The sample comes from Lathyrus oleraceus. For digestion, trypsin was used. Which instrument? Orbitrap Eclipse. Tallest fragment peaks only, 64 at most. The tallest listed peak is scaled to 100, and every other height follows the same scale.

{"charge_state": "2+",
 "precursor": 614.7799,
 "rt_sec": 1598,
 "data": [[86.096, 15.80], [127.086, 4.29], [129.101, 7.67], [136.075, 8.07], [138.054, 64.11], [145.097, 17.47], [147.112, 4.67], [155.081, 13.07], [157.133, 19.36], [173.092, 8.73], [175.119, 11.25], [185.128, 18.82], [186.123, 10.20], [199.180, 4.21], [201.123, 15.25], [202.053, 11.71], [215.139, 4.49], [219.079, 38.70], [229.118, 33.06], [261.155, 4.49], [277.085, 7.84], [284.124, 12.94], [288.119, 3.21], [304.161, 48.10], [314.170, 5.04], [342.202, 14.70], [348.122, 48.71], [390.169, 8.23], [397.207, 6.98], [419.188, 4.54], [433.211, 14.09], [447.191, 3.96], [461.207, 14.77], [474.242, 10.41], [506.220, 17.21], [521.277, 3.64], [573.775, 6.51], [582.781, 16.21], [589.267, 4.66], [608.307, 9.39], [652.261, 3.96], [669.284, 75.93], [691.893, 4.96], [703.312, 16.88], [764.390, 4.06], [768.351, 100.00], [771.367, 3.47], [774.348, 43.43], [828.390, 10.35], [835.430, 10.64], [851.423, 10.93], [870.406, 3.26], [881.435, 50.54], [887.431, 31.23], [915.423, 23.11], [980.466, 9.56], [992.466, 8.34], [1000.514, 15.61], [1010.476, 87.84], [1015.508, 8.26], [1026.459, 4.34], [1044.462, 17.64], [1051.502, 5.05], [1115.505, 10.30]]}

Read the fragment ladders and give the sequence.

The precursor appears at m/z 614.7799 with charge 2+; its neutral mass is 1227.545 Da.

y ladder, read from the C-terminal end, beginning with water plus a proton (19.018):
y1 175.119: +156.101 = R
y2 304.161: +129.042 = E
y3 419.188: +115.027 = D
y4 506.220: +87.032 = S
y5 669.284: +163.064 = Y
y6 768.351: +99.067 = V
y7 881.435: +113.084 = L/I
y8 1010.476: +129.041 = E
From the last y ion to the intact peptide (MH+): 218.08 = possibly A + M(+15.99), or M + S

Beginning at a proton (1.007), read the b ions from the N-terminus:
b2 219.079: +218.072 = possibly A + M(+15.99), or M + S
b3 348.122: +129.043 = E
b4 461.207: +113.085 = L/I

The steps fix <218.072>ELVYSDER, where a mass stands for residues that they leave open. L = Leu or Ile.

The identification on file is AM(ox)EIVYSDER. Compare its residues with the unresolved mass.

The gap of 218.072 is AM(ox), calculated 218.073.
Whole peptide: calculated 1227.544 Da, measured 1227.545.

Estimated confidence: 99%
Marked peaks: 768.351 y6 | 1010.476 y8 | 669.284 y5 | 881.435 y7 | 348.122 b3 | 304.161 y2 | 219.079 b2 | 506.220 y4 | 582.781 p-CH4SO(2+) | 86.096 imm. L/I | 461.207 b4 | 342.202 int. EIV | 433.211 a4 | 155.081 b2-CH4SO | 284.124 b3-CH4SO | 175.119 y1 | 992.466 y8-H2O | 390.169 int. M(ox)EI | 136.075 imm. Y | 277.085 int. M(ox)E | 397.207 b4-CH4SO | 419.188 y3 | 652.261 y5-NH3
Another precursor seems to contribute: IAESGYSM(ox)LNK (2+), giving 147.112 y1 | 185.128 b2 | 261.155 y2 | 314.170 b3 | 521.277 y4 | 608.307 y5 | 771.367 y6 | 828.390 y7 | 915.423 y8 | 1044.462 y9 | 1115.505 y10